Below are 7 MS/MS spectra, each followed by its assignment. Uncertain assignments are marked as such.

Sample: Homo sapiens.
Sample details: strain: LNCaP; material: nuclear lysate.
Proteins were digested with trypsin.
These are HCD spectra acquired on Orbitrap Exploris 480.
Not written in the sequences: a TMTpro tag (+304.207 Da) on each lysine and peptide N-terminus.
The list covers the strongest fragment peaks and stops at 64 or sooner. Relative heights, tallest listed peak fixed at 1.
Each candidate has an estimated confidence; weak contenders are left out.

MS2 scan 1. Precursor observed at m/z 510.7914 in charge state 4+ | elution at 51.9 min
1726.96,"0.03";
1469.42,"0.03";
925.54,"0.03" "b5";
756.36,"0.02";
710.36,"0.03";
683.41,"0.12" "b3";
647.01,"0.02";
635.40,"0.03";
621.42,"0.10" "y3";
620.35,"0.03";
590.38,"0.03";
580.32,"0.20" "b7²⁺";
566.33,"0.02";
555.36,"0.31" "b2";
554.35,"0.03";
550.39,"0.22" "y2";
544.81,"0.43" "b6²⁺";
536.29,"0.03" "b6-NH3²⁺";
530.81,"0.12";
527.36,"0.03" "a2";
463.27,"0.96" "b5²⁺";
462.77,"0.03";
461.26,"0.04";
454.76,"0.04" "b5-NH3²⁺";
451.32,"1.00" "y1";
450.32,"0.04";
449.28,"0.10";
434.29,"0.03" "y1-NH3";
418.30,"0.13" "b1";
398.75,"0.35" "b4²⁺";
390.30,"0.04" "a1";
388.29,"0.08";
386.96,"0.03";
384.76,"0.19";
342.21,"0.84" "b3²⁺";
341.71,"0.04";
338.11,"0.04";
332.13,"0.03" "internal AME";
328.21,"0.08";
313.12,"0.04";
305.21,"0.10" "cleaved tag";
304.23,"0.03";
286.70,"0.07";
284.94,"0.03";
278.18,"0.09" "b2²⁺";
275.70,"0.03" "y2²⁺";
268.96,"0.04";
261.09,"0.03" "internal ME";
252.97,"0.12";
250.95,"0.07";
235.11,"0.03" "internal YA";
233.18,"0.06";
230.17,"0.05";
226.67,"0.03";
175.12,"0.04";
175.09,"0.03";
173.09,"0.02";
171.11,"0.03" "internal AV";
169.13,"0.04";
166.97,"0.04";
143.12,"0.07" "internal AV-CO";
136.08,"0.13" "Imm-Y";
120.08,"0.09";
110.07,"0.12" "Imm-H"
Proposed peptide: IHQIEYAMEAVK (prob. 0.99)
Precursor error: -0.3 ppm; Bond coverage: 10 of 11; Neutral mass: 2039.136 Da

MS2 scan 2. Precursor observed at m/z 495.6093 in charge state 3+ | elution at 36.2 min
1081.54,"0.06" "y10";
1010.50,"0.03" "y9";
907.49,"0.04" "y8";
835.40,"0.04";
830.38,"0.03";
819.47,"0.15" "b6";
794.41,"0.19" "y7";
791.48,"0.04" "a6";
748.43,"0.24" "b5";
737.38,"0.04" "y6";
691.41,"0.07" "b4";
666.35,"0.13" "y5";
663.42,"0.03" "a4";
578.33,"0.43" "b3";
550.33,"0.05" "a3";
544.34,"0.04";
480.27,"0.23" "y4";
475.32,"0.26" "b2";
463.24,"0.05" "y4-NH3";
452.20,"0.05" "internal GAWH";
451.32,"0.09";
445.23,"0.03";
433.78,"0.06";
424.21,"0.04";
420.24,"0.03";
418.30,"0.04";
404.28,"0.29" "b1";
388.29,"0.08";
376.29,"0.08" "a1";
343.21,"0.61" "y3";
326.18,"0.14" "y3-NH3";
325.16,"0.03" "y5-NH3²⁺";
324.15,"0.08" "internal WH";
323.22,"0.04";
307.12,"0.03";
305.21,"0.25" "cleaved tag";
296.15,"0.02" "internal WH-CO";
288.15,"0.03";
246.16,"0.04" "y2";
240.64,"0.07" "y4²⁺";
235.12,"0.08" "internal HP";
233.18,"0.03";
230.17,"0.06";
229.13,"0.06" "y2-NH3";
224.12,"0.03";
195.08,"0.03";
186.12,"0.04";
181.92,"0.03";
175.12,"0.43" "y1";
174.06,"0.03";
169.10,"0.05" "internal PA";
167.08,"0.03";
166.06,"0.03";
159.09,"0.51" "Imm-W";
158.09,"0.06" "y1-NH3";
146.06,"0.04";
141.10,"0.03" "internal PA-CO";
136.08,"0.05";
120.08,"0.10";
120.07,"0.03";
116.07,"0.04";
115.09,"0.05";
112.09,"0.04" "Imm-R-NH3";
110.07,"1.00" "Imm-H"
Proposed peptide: VACIGAWHPAR (prob. 0.99)
Precursor error: +1.2 ppm; Bond coverage: 10 of 10; Neutral mass: 1483.806 Da

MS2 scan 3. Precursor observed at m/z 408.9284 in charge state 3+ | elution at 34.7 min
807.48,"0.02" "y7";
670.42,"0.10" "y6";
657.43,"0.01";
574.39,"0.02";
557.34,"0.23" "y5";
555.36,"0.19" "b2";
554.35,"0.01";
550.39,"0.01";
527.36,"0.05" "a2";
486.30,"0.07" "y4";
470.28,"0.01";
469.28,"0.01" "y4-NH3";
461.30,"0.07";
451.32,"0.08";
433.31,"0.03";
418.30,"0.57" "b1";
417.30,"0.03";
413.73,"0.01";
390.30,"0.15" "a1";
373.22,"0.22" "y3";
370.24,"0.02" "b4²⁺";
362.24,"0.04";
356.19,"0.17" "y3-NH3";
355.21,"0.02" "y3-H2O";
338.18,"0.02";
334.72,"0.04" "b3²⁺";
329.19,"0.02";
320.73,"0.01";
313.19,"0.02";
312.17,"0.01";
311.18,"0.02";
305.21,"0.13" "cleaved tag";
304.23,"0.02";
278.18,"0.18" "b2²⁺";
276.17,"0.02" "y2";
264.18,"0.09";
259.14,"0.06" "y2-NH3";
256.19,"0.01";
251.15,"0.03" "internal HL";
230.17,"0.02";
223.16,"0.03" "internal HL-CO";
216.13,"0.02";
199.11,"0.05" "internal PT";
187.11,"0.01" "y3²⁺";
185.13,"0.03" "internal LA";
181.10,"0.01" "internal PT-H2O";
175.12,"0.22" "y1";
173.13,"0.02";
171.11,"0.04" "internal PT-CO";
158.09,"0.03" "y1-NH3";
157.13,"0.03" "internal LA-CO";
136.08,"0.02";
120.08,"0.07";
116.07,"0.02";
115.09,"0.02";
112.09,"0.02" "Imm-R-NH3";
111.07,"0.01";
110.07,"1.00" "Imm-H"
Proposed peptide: LHLAIPTR (prob. 0.99)
Precursor error: -3.4 ppm; Bond coverage: 7 of 7; Neutral mass: 1223.763 Da

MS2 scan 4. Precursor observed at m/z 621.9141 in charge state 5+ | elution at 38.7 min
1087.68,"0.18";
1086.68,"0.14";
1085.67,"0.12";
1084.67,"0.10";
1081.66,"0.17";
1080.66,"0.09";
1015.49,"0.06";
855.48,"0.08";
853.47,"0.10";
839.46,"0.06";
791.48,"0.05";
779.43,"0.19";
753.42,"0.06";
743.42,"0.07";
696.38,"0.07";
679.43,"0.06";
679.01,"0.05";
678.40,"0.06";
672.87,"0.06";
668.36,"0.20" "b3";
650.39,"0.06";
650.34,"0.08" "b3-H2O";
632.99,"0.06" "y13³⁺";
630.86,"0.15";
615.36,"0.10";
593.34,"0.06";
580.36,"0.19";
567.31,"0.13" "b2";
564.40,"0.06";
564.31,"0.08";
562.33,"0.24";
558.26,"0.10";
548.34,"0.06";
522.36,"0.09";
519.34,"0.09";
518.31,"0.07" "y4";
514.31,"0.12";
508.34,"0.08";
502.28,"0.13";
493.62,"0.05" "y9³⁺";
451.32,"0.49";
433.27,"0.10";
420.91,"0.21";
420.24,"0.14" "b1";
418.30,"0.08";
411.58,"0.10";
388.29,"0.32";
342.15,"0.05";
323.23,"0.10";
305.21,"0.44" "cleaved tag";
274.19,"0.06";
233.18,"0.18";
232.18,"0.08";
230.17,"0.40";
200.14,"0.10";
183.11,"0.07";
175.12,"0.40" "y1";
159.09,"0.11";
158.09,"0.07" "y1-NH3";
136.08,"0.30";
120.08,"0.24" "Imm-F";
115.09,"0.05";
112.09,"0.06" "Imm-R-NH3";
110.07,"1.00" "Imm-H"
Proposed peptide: DFTVSAM(ox)HGDMDQKERDVIMR (prob. 0.45) / DFTVSAMHGDM(ox)DQKERDVIMR (prob. 0.40)
Neutral mass: 3104.534 Da

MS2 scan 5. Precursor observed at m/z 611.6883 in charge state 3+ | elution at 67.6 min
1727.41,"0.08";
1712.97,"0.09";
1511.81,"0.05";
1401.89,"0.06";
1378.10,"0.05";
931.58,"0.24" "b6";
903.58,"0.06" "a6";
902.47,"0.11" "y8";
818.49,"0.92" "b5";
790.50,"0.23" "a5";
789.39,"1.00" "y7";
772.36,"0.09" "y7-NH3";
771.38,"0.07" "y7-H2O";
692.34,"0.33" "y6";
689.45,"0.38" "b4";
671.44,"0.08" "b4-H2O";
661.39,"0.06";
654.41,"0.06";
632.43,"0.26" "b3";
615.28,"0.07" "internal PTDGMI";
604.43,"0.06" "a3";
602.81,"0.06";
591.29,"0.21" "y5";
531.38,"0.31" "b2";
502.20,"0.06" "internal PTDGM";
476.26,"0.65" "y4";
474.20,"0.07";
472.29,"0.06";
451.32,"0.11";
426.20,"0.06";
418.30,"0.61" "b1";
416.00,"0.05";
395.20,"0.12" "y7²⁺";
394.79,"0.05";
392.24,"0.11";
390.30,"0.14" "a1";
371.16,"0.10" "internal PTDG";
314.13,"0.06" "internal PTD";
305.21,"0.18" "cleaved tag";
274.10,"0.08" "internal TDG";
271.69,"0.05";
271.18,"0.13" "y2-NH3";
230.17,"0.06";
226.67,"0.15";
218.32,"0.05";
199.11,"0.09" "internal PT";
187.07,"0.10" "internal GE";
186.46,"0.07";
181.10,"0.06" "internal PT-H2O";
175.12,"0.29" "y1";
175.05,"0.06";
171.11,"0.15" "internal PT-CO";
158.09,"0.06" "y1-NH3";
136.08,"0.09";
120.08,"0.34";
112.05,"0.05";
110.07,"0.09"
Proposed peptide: LLTGELLPTDGMIR (prob. 0.99)
Precursor error: +1.6 ppm; Bond coverage: 11 of 13; Neutral mass: 1832.043 Da

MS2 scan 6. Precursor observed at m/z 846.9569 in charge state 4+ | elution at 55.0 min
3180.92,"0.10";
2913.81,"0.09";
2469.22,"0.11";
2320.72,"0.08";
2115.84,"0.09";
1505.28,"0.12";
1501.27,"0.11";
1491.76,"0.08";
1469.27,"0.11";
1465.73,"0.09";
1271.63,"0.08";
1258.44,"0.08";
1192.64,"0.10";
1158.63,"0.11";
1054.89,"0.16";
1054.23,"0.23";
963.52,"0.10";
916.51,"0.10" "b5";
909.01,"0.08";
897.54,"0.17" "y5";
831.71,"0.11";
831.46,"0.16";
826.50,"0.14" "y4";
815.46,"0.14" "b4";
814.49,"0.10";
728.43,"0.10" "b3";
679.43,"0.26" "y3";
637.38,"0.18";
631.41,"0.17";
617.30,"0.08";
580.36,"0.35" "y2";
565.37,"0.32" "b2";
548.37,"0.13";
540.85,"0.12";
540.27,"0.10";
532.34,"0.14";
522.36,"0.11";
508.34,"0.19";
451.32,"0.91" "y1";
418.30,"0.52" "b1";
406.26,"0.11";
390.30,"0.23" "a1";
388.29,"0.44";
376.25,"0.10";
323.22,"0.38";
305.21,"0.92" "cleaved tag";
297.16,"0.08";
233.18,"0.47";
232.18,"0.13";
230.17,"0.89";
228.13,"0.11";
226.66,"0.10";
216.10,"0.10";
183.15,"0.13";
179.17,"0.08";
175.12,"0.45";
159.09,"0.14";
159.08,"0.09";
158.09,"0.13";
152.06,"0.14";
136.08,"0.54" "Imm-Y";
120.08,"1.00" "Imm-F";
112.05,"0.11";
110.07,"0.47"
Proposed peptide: LFYSTFATDDRKEGM(ox)TAFVEK (prob. 0.99)
Precursor error: +2.7 ppm; Bond coverage: 10 of 20; Neutral mass: 3383.798 Da

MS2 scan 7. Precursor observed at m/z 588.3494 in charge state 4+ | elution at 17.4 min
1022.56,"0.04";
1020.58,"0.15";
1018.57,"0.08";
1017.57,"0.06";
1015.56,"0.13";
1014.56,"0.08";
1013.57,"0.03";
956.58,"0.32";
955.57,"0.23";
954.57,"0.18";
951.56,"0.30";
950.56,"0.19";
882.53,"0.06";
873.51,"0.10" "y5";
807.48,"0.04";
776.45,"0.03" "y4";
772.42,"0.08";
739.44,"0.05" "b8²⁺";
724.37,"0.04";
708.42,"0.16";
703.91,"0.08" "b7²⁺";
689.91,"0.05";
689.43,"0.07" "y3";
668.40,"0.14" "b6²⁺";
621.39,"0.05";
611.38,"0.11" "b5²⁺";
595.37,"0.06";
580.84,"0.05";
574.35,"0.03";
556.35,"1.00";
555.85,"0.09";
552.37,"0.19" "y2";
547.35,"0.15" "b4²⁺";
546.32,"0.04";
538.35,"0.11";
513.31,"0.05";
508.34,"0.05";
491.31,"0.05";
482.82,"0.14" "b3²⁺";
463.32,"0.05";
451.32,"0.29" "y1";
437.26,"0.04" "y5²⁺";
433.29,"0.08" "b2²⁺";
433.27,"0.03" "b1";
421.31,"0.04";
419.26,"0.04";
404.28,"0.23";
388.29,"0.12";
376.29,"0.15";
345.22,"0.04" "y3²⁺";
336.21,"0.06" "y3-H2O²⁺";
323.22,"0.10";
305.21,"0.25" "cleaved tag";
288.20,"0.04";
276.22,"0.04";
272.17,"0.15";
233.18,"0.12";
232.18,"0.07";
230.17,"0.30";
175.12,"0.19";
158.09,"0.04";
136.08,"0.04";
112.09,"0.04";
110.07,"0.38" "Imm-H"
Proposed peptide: QKVEQNAAPSHTK (prob. 0.99)
Precursor error: +4.2 ppm; Bond coverage: 12 of 12; Neutral mass: 2349.368 Da